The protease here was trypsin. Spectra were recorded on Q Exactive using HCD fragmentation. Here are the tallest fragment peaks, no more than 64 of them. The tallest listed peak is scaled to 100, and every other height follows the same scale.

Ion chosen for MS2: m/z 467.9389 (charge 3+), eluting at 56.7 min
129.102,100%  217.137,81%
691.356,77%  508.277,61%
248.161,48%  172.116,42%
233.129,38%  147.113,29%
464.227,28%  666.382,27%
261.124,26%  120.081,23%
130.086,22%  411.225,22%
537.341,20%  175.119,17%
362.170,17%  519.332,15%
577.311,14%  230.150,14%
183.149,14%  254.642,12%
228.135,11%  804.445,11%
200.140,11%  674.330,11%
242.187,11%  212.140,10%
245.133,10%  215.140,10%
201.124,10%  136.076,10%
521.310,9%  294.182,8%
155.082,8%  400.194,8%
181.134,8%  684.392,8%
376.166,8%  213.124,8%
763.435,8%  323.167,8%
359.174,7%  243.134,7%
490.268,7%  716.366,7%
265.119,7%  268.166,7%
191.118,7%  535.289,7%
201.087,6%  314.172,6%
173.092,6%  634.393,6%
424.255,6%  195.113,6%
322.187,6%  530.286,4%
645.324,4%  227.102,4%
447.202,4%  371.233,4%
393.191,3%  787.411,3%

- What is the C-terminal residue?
  Lysine, K.

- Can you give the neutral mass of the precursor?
  Mass (neutral) 1400.795 Da, computed as (m/z − 1.00728) × 3.

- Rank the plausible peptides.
  EAIKIEPIPYTK
Posterior probability: 0.99

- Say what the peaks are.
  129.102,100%[y1-H2O]  217.137,81%[?]
691.356,77%[?]  508.277,61%[y4]
248.161,48%[y2]  172.116,42%[?]
233.129,38%[?]  147.113,29%[y1]
464.227,28%[?]  666.382,27%[b6-H2O]
261.124,26%[?]  120.081,23%[?]
130.086,22%[y1-NH3]  411.225,22%[y3]
537.341,20%[b5-H2O]  175.119,17%[?]
362.170,17%[internal-PYT]  519.332,15%[?]
577.311,14%[?]  230.150,14%[y2-H2O]
183.149,14%[?]  254.642,12%[y4++]
228.135,11%[?]  804.445,11%[?]
200.140,11%[?]  674.330,11%[?]
242.187,11%[?]  212.140,10%[?]
245.133,10%[?]  215.140,10%[?]
201.124,10%[?]  136.076,10%[Imm-Y]
521.310,9%[?]  294.182,8%[?]
155.082,8%[?]  400.194,8%[?]
181.134,8%[?]  684.392,8%[b6]
376.166,8%[?]  213.124,8%[b4-NH3++]
763.435,8%[b7-H2O]  323.167,8%[?]
359.174,7%[?]  243.134,7%[?]
490.268,7%[y4-H2O]  716.366,7%[?]
265.119,7%[?]  268.166,7%[?]
191.118,7%[?]  535.289,7%[?]
201.087,6%[b2]  314.172,6%[b3]
173.092,6%[a2]  634.393,6%[?]
424.255,6%[b4-H2O]  195.113,6%[?]
322.187,6%[?]  530.286,4%[?]
645.324,4%[?]  227.102,4%[?]
447.202,4%[?]  371.233,4%[?]
393.191,3%[?]  787.411,3%[?]

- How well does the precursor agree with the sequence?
  m/z (calc) = 467.9378; error = +2.4 ppm.

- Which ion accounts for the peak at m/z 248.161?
  m/z 248.161 is assigned as y2, that is, the last 2 residues (TK), charge 1+.

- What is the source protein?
  Uracil-DNA glycosylase-like domain-containing protein (TDE_1957, Q73LA8), residues 162 to 173.